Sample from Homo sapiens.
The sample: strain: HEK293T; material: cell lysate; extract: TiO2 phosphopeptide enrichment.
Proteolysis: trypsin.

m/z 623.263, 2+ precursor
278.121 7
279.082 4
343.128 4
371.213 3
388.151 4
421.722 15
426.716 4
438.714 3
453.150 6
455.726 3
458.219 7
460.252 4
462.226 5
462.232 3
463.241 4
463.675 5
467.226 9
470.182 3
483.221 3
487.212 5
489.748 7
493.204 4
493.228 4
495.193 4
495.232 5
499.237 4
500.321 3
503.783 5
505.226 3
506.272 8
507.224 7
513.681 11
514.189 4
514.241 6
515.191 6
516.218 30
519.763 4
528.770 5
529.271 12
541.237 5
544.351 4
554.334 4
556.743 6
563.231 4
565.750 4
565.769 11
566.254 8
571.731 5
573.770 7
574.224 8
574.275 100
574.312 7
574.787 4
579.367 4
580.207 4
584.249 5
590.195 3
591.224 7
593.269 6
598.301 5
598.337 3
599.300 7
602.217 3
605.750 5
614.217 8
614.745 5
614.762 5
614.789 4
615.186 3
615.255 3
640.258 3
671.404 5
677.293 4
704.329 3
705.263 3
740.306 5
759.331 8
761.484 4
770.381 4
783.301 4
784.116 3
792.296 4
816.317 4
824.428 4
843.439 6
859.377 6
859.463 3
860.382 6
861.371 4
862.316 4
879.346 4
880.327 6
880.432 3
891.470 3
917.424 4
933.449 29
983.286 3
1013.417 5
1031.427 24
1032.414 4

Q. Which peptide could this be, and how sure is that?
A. DVGDTC(cam)S(ph)VGKK
Estimated probability: 0.98
Not ruled out: none in contention

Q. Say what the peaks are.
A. 598.30 y5+ | 859.38 y7+ | 1031.43 y9+ | 516.22 y9++ | 565.75 y10++ | 500.32 y5-H3PO4+ | 438.71 y8-H3PO4++ | 933.45 y9-H3PO4+ | 1013.42 y9-H2O+ | 467.23 y9-H3PO4++ | 556.74 y10-H2O++ | 816.32 b8-H3PO4+ | 574.28 prec-H3PO4++ | 614.75 prec-NH3++ | 860.38 y7+ isotope

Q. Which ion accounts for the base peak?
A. For m/z 574.275, the assignment is prec-H3PO4++: the whole peptide after loss of phosphoric acid.

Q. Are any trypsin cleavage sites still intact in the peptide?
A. 1 left uncut: after K10.